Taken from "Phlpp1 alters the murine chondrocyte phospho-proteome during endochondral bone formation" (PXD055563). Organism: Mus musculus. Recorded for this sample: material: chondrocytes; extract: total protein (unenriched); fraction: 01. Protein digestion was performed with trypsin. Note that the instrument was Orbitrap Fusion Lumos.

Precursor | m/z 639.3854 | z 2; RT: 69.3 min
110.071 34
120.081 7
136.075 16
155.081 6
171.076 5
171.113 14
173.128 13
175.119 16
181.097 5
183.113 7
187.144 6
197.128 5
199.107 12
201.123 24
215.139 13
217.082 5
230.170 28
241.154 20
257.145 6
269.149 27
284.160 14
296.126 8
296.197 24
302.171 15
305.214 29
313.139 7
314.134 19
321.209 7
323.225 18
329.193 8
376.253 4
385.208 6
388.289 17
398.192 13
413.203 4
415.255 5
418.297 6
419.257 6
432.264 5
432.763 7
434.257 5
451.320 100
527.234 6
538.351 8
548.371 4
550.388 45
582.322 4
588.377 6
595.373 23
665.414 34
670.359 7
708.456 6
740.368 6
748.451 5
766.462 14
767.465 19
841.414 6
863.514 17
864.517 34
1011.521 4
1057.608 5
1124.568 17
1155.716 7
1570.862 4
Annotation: 451.320 y1 +K[+304.2071], 550.388 y2 +V, 665.414 y3 +D, 766.462 y4 +T, 863.514 y5 +P, 432.264 y5++, 201.123 b2 +LS, 415.255 b4 +LT, 748.451 y4-H2O, 183.113 b2-H2O, 296.197 b3-H2O, 173.128 a2, 284.160 internal SLT-H2O, 296.126 internal PTD-H2O, 302.171 internal SLT, 314.134 internal PTD, 413.203 internal PTDV, 305.214 intact tag
Assignment: LSLTPTDVK[+304.2071], probability 0.99
Modified residues: a TMTpro tag on K9; Precursor error: -0.0 ppm; Intensity explained: 44%; Observed mass: 1276.756 Da; Residues whose order the peaks leave open: L1-S2, L3-T4